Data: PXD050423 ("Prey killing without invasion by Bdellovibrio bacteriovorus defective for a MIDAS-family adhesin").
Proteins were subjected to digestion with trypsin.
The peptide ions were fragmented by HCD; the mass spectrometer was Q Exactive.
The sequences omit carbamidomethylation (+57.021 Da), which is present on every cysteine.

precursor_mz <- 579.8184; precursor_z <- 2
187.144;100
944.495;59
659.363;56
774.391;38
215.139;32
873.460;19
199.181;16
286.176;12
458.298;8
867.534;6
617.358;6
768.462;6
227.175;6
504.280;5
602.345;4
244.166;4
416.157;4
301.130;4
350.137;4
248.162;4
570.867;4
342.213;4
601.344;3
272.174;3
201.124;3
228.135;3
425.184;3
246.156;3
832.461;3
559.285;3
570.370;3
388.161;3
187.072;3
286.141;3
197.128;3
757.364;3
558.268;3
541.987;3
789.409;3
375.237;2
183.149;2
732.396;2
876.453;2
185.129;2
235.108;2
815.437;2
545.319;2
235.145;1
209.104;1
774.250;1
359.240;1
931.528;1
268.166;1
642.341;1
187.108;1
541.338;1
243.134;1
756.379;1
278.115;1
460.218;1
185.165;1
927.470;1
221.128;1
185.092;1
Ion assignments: 246.156 [y2 +AR], 359.240 [y3 +L], 545.319 [y4 +W], 602.345 [y5 +G], 659.363 [y6 +G], 774.391 [y7 +D], 873.460 [y8 +V], 944.495 [y9 +A], 215.139 [b2 +TI], 286.176 [b3 +A], 342.213 [y3-NH3], 642.341 [y6-NH3], 756.379 [y7-H2O], 757.364 [y7-NH3], 927.470 [y9-NH3], 197.128 [b2-H2O], 268.166 [b3-H2O], 187.144 [a2], 185.129 [internal-IA], 286.141 [internal-AVD], 301.130 [internal-GGW], 416.157 [internal-DGGW]
Hits:
* TIAVDGGWLAR (confidence 0.75)
* TLAVDGGWLAR (confidence 0.25)